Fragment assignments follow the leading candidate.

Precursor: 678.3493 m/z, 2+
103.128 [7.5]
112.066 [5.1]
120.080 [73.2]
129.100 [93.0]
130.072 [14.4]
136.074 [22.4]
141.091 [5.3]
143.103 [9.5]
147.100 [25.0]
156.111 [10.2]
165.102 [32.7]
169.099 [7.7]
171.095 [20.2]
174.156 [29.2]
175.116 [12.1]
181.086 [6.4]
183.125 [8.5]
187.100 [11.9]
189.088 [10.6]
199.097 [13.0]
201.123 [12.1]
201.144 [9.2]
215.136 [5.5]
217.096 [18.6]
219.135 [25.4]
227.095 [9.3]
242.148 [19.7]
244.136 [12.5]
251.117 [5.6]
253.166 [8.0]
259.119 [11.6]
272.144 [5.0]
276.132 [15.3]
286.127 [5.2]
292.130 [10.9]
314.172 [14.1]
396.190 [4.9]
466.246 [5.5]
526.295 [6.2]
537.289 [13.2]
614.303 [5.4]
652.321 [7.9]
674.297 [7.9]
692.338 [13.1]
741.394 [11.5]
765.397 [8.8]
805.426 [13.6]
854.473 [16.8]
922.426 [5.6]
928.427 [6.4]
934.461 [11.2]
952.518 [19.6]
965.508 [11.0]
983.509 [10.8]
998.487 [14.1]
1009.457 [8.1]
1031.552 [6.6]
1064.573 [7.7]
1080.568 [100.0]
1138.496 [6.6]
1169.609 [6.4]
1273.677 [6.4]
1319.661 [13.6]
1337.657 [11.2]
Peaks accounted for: y4+ = 526.295, y6+ +SQ = 741.394, y7+ +L = 854.473, y8+ +E = 983.509, b2+ +FQ = 276.132, b9+ = 1080.568, y8-H2O+ = 965.508, internal-PELSQH = 692.338, Imm-F = 120.080
Hits:
1) FQPELSQHLEK 99%
Elemental formula: C61H94N16O19
Monoisotopic mass: 1354.6881 Da
Matched intensity: 27%
Cleavages seen: 6 of 10
Observed mass: 1354.684 Da

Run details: Enzyme: trypsin.